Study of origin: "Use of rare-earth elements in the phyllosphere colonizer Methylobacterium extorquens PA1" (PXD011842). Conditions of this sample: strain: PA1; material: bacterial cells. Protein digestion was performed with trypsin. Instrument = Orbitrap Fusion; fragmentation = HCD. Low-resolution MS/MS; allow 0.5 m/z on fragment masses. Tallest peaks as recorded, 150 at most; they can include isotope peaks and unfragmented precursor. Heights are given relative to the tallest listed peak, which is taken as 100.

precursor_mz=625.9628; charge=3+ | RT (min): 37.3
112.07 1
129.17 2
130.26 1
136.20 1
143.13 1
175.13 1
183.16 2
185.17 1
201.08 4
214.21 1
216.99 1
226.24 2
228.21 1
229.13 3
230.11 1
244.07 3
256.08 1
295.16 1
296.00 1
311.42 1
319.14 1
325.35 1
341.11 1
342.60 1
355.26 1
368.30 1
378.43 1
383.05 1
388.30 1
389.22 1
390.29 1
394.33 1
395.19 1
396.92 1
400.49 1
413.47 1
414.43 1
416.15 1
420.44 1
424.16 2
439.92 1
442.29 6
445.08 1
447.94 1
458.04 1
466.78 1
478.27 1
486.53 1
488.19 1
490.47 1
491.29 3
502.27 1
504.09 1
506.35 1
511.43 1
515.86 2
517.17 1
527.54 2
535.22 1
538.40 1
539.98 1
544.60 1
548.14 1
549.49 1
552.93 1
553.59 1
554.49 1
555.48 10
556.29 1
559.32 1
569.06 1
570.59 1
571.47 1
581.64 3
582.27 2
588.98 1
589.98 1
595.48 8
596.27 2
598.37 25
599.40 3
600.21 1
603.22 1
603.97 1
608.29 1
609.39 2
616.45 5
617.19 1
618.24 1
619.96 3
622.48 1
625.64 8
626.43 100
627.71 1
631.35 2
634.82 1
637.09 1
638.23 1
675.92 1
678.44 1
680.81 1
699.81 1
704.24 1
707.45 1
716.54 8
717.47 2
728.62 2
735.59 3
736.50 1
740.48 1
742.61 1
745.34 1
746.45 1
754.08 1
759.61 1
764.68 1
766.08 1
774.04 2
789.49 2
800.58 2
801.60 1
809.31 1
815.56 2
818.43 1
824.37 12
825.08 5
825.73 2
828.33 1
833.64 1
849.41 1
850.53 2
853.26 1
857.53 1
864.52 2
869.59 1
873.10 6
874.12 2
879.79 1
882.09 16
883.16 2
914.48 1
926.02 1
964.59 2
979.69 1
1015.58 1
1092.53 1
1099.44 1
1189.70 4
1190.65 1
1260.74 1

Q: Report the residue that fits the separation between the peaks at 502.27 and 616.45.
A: The interval measures 114.18 and matches asparagine (N), residue mass 114.04.

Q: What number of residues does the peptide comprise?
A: The peptide has 18 residues.

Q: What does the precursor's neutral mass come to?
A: From (m/z − 1.00728) × 3 we get 1874.867 Da.

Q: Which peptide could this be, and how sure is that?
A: IDTDGNAPKDNPFTGGEK - 99%

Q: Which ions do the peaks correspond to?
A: b6-H2O 598.37, y17²⁺ 882.09, y16²⁺ 824.37, y14²⁺ 716.54, y11²⁺ 595.48, y17-H2O²⁺ 873.10, b6 616.45, y11 1189.70, b2 229.13, b12²⁺ 619.96, y7 735.59, y5 491.29, y9 964.59, y1-H2O 129.17, y15²⁺ 774.04, y4 390.29, y11 M+1 1190.65, b5 502.27, y12 1260.74, y7 M+1 736.50